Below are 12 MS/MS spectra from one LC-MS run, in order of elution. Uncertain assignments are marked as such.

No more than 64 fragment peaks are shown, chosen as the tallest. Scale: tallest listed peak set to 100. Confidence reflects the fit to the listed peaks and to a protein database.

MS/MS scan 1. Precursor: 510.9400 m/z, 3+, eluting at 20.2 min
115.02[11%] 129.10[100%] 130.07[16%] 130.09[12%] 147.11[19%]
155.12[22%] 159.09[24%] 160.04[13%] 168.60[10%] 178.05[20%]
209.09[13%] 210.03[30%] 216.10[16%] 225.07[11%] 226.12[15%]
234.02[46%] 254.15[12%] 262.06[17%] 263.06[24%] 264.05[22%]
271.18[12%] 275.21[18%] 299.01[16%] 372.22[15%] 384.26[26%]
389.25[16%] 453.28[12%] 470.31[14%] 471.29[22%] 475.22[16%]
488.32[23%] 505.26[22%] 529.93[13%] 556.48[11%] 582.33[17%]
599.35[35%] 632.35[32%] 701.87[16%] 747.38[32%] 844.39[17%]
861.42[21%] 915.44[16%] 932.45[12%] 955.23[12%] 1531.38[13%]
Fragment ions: {"y1": 147.11, "y2": 275.21, "y3": 389.25, "y5": 632.35, "y6": 747.38, "y7": 861.42, "y8": 932.45, "y13(2+)": 701.87, "b3": 271.18, "b4": 384.26, "b5": 471.29, "b6": 599.35, "y1-18": 129.10, "y1-17": 130.09, "y3-17": 372.22, "y7-17": 844.39, "y8-17": 915.44, "b3-17": 254.15, "b5-18": 453.28, "b6-17": 582.33, "precursor-17(3+)": 505.26, "int. SQ": 216.10, "immonium W": 159.09}
Best hit: KAALSQANN(+0.98)GWNKK
Assignment confidence: near certain, 98%
Other contenders: none close
Calculated mass: 1529.7950 Da; Share of listed intensity explained: 57%; Precursor neutral mass: 1529.798 Da

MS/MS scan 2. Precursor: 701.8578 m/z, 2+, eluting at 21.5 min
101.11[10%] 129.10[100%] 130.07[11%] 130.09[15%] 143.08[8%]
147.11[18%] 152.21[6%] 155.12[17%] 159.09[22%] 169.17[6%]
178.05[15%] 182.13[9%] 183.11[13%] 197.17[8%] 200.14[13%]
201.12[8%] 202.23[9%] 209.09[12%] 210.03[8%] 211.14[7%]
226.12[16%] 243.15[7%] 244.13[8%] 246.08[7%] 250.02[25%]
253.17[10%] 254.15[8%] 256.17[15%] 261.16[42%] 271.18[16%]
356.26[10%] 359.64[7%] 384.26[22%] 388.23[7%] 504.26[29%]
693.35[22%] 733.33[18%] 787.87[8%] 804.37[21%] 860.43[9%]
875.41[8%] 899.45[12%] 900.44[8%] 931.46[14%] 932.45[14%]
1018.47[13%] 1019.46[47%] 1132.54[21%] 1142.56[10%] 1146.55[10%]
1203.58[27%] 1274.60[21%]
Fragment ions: {"y1": 147.11, "y2": 261.16, "y4": 504.26, "y6": 733.33, "y7": 804.37, "y9": 1019.46, "y10": 1132.54, "y11": 1203.58, "y12": 1274.60, "b2": 200.14, "b3": 271.18, "b4": 384.26, "b9": 899.45, "b11": 1142.56, "y1-18": 129.10, "y1-17": 130.09, "y2-18": 243.15, "y2-17": 244.13, "b2-18": 182.13, "b2-17": 183.11, "b3-18": 253.17, "b3-17": 254.15, "a1": 101.11, "a4": 356.26, "precursor-17(2+)": 693.35, "int. AA": 143.08, "int. LS": 201.12, "int. AAL": 256.17, "immonium W": 159.09}
Best hit: KAALSQANN(+0.98)GWNK
Assignment confidence: very likely, 95%
Other contenders: none close
Calculated mass: 1401.7001 Da; Share of listed intensity explained: 70%; Precursor neutral mass: 1401.701 Da

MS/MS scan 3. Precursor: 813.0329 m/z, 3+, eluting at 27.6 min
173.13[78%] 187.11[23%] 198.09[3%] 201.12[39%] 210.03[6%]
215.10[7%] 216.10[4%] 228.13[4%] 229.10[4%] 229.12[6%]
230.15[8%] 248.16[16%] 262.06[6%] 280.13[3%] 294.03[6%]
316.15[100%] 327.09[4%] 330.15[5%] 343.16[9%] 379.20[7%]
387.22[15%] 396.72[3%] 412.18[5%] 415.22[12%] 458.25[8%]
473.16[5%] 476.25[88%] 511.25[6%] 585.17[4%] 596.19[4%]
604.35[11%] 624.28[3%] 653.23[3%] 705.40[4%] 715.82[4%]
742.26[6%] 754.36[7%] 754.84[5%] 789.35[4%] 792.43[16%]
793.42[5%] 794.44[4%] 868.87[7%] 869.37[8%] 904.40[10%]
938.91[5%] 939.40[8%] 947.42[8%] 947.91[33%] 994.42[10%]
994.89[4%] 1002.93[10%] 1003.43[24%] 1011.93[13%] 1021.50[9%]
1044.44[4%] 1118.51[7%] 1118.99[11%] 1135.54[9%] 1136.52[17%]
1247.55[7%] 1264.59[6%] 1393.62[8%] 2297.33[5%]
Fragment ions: {"y2": 248.16, "y3": 379.20, "y4": 476.25, "y5": 604.35, "y6": 705.40, "y7": 792.43, "y7(2+)": 396.72, "y9": 1021.50, "y9(2+)": 511.25, "y10": 1136.52, "y11": 1264.59, "y12": 1393.62, "y13(2+)": 754.84, "y15(2+)": 868.87, "y16(2+)": 904.40, "y17(2+)": 947.91, "y18(2+)": 1011.93, "y20(2+)": 1118.99, "b2": 201.12, "b3": 316.15, "b4": 415.22, "y2-18": 230.15, "y4-18": 458.25, "y10-18": 1118.51, "y11-17": 1247.55, "y11-17(2+)": 624.28, "y17-18(2+)": 938.91, "y17-17(2+)": 939.40, "y18-18(2+)": 1002.93, "y18-17(2+)": 1003.43, "a2": 173.13, "a4": 387.22, "int. DV-28": 187.11, "int. QS-18": 198.09, "int. DV": 215.10, "int. QS": 216.10, "int. VQ": 228.13, "int. LD": 229.12, "int. PMT": 330.15, "int. DVQ": 343.16, "int. NNDE": 473.16, "y15(2+) M+1": 869.37}
Best hit: SLDVQSANNDEQN(+0.98)NDSTKPMTK
Assignment confidence: likely, 75%
Other contenders: SLDVQSANNDEQ(+0.98)NNDSTKPMTK (long shot, 20%)
These differ only in where the modification sits.
Precursor neutral mass: 2436.077 Da

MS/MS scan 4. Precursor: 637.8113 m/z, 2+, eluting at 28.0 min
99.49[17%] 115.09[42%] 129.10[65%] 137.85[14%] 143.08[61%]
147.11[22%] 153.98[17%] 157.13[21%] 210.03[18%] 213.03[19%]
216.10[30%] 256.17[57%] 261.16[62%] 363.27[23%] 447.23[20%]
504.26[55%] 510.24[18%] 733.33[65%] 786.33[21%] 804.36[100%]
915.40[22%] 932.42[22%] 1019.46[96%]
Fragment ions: {"y1": 147.11, "y2": 261.16, "y3": 447.23, "y4": 504.26, "y6": 733.33, "y7": 804.36, "y8": 932.42, "y9": 1019.46, "y9(2+)": 510.24, "b2": 143.08, "b3": 256.17, "y1-18": 129.10, "y8-17": 915.40, "a2": 115.09, "int. SQ": 216.10}
Best hit: AALSQANN(+0.98)GWNK
Assignment confidence: very likely, 90%
Other contenders: AALSQAN(+0.98)NGWNK (long shot, 10%)
These differ only in where the modification sits.
Calculated mass: 1273.6051 Da; Share of listed intensity explained: 83%; Precursor neutral mass: 1273.608 Da

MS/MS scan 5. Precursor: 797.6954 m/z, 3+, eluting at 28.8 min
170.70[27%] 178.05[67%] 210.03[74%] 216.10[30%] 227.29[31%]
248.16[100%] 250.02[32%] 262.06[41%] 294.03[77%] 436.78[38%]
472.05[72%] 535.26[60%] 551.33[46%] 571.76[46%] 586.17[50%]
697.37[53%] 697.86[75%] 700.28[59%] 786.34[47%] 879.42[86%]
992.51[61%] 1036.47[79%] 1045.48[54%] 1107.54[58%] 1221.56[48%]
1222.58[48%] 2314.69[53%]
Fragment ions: {"y2": 248.16, "y5": 535.26, "y8": 879.42, "y9": 992.51, "y10": 1107.54, "y11": 1221.56, "b12(2+)": 700.28, "y18-17(2+)": 1036.47}
Best hit: SSQQEESKEHNDLCQLSAETK
Assignment confidence: very likely, 90%
Other contenders: none close
Calculated mass: 2390.0656 Da; Share of listed intensity explained: 36%; Precursor neutral mass: 2390.064 Da

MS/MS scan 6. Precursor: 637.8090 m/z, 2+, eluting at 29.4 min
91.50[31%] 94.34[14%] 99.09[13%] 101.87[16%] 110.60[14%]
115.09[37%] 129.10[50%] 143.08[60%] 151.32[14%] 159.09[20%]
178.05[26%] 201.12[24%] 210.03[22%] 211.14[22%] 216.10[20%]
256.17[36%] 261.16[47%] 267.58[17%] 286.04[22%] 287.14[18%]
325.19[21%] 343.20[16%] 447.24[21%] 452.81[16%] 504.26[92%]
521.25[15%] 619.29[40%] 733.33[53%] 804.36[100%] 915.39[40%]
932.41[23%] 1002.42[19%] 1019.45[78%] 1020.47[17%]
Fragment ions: {"y2": 261.16, "y3": 447.24, "y4": 504.26, "y5": 619.29, "y6": 733.33, "y7": 804.36, "y8": 932.41, "y9": 1019.45, "b2": 143.08, "b3": 256.17, "b4": 343.20, "y1-18": 129.10, "y8-17": 915.39, "y9-17": 1002.42, "b4-18": 325.19, "a2": 115.09, "int. LS": 201.12, "int. SQ": 216.10, "int. SQA": 287.14, "immonium W": 159.09}
Best hit: AALSQANN(+0.98)GWNK
Assignment confidence: near certain, 98%
Other contenders: none close
Calculated mass: 1273.6051 Da; Share of listed intensity explained: 76%; Precursor neutral mass: 1273.603 Da

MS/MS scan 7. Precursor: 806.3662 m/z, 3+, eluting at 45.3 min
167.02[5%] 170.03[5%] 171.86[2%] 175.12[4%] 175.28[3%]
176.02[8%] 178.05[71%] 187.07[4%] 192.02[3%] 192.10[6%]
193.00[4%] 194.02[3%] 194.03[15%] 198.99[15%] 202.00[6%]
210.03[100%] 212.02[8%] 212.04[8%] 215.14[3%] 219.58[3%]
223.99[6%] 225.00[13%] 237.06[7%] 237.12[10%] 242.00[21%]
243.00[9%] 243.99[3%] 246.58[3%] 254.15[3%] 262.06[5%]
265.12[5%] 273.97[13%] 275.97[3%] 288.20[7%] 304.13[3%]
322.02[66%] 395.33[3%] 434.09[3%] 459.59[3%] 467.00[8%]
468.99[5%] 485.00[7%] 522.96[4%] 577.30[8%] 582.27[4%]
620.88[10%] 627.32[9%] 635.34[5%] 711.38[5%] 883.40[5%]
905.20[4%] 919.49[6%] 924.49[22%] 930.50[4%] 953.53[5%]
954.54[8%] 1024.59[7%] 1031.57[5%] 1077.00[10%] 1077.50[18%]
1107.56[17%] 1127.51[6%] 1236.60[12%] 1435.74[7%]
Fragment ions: {"y7": 919.49, "y9": 1107.56, "y10": 1236.60, "y12": 1435.74, "y19(2+)": 1077.00, "y20(2+)": 1127.51, "b2": 265.12, "b3-18": 304.13, "a2": 237.12, "y19(2+) M+1": 1077.50}
Best hit: YTGEGESEEAKEGMFVK(+42.05)GYTY
Assignment confidence: long shot, 35%
Other contenders: other (likely, 65%)
Precursor neutral mass: 2416.077 Da

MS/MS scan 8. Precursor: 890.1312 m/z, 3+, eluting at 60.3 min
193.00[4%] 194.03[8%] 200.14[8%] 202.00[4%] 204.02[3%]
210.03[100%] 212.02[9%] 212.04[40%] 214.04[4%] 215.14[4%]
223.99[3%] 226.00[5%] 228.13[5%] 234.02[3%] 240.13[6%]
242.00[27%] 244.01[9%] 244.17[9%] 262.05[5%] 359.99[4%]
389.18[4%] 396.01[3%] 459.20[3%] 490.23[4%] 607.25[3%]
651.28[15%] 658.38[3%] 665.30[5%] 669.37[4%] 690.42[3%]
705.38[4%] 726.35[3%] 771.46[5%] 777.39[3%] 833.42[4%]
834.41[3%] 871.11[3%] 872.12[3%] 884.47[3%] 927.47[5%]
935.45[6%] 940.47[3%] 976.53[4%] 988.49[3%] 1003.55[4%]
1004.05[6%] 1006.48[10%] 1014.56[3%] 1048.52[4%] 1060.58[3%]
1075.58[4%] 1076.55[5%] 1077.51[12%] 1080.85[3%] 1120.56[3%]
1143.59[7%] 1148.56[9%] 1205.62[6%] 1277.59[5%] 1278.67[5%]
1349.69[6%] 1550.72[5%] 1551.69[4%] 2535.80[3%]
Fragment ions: {"y2": 244.17, "y6": 658.38, "y7": 771.46, "y11": 1278.67, "y17(2+)": 976.53, "y21(2+)": 1205.62, "b9": 1075.58, "b2-18": 240.13}
Best hit: EKVNNMVLFDQATYDKLLTEAPK via the M+1 peak
Assignment confidence: likely, 75%
Other contenders: other (long shot, 25%)
Precursor neutral mass: 2667.372 Da (M+1 peak)

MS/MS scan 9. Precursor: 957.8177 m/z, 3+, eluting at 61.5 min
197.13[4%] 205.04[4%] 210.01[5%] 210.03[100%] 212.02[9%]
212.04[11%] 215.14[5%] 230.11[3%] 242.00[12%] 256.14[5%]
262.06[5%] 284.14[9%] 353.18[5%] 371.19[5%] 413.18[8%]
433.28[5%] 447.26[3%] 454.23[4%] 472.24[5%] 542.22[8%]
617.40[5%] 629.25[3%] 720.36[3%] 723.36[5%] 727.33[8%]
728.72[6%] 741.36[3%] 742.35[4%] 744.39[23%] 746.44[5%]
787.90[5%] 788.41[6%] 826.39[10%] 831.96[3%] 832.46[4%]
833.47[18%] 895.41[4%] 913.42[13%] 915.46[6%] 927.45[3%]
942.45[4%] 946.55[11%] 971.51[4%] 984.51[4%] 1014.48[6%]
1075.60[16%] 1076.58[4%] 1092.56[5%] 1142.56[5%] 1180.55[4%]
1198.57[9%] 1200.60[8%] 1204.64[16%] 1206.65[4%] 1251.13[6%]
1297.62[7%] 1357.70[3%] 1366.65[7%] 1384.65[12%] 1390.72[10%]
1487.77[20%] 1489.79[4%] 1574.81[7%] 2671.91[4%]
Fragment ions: {"y4": 433.28, "y6": 617.40, "y7": 746.44, "y8": 833.47, "y9": 946.55, "y10": 1075.60, "y11": 1204.64, "y12": 1390.72, "y13": 1487.77, "y13(2+)": 744.39, "y14": 1574.81, "y14(2+)": 787.90, "y22(2+)": 1200.60, "y23(2+)": 1251.13, "b3": 371.19, "b4": 472.24, "b11": 1198.57, "b12": 1297.62, "b13": 1384.65, "b14(2+)": 741.36, "b3-18": 353.18, "b4-18": 454.23, "b11-18": 1180.55, "b13-18": 1366.65, "a2": 215.14, "int. QT": 230.11, "int. PW-28": 256.14, "int. PW": 284.14, "int. PWE": 413.18, "int. PWEE": 542.22, "y14(2+) M+1": 788.41}
Best hit: ELQTPAKEN(+0.98)GEVSPWEELSEALSAKK
Assignment confidence: very likely, 85%
Other contenders: other (long shot, 15%)
Calculated mass: 2870.4185 Da; Share of listed intensity explained: 49%; Precursor neutral mass: 2870.431 Da

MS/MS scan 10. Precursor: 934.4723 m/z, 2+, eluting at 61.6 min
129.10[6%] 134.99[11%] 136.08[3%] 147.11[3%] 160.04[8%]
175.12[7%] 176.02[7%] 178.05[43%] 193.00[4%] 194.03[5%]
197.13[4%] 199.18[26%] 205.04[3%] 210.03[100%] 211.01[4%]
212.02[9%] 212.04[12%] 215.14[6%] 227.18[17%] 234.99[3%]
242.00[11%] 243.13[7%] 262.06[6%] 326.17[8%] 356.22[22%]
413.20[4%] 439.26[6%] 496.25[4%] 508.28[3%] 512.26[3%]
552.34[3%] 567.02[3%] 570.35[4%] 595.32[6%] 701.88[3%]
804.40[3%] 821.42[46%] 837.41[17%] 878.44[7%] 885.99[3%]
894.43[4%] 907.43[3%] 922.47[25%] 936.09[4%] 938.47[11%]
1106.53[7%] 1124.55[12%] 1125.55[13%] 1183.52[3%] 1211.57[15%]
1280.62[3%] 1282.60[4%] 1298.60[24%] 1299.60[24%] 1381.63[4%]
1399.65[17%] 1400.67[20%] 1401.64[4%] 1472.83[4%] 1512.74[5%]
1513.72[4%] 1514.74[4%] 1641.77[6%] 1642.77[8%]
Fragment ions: {"y1": 175.12, "y4": 496.25, "y5": 595.32, "y7": 821.42, "y8": 922.47, "y9": 1124.55, "y10": 1211.57, "y11": 1298.60, "y12": 1399.65, "y13": 1512.74, "y14": 1641.77, "b2": 227.18, "b3": 356.22, "b5": 570.35, "y7-17": 804.40, "y9-18": 1106.53, "y12-18": 1381.63, "b5-18": 552.34, "a2": 199.18, "int. PEV": 326.17, "int. PEVS": 413.20, "y9 M+1": 1125.55, "y11 M+1": 1299.60, "y12 M+1": 1400.67, "y14 M+1": 1642.77}
Best hit: LIELTSSW(+15.99)TPEVSSFR
Assignment confidence: likely, 75%
Other contenders: other (long shot, 25%)
Precursor neutral mass: 1866.930 Da

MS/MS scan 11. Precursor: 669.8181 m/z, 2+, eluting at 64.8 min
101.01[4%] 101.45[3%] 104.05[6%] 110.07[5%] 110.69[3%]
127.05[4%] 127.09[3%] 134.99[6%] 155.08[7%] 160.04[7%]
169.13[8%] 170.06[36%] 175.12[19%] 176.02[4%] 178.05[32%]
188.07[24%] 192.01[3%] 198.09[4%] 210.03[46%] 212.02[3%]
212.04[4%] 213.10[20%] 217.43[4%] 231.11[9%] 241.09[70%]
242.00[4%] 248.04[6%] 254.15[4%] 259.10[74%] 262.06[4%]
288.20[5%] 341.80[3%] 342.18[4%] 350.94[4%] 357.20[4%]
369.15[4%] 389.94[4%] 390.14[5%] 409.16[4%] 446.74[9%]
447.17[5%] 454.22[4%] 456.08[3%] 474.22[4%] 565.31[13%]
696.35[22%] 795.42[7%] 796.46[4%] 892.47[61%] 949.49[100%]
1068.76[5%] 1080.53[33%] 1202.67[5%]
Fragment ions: {"y1": 175.12, "y2": 288.20, "y4": 565.31, "y5": 696.35, "y6": 795.42, "y7": 892.47, "y7(2+)": 446.74, "y8": 949.49, "y9": 1080.53, "b2": 188.07, "b3": 259.10, "b4": 390.14, "b5": 447.17, "b2-18": 170.06, "b3-18": 241.09, "a3": 231.11, "int. GP-28": 127.09, "int. GP": 155.08, "int. MNY": 409.16, "immonium M": 104.05}
Best hit: (+43.01)-GSAMGPVMNYLR
Assignment confidence: very likely, 90%
Other contenders: none close
Calculated mass: 1337.6220 Da; Share of listed intensity explained: 69%; Precursor neutral mass: 1337.622 Da

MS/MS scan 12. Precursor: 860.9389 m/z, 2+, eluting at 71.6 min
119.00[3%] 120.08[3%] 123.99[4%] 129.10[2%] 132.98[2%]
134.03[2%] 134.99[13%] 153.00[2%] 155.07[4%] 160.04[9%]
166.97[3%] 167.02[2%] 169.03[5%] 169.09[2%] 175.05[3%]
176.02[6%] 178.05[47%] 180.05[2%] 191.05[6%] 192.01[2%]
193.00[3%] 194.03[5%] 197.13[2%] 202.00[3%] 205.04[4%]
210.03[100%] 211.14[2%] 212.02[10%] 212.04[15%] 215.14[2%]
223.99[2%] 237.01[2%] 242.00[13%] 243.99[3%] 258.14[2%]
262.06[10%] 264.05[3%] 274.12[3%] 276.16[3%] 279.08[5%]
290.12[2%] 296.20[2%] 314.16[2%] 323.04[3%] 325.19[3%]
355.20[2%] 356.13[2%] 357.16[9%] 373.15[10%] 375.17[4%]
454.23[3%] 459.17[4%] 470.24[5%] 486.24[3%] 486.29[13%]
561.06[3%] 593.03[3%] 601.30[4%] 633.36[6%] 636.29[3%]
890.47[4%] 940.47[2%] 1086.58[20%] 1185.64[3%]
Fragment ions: {"y2": 276.16, "y4": 486.29, "y5": 633.36, "y7": 890.47, "y9": 1086.58, "b1": 175.05, "b2": 274.12, "b3": 375.17, "y1-18": 129.10, "y2-18": 258.14, "b3-18": 357.16, "b4-18": 470.24, "immonium F": 120.08}
Best hit: (+43.01)-MVTLM(+15.99)PVQEFPIEK
Assignment confidence: very likely, 90%
Other contenders: none close
Calculated mass: 1719.8576 Da; Share of listed intensity explained: 18%; Precursor neutral mass: 1719.863 Da

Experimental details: The sample under study is from Arabidopsis thaliana. Sample details: strain: Col-0; material: seedlings; time: 2 weeks old. Protease for the digest: trypsin. These are HCD spectra acquired on Q Exactive.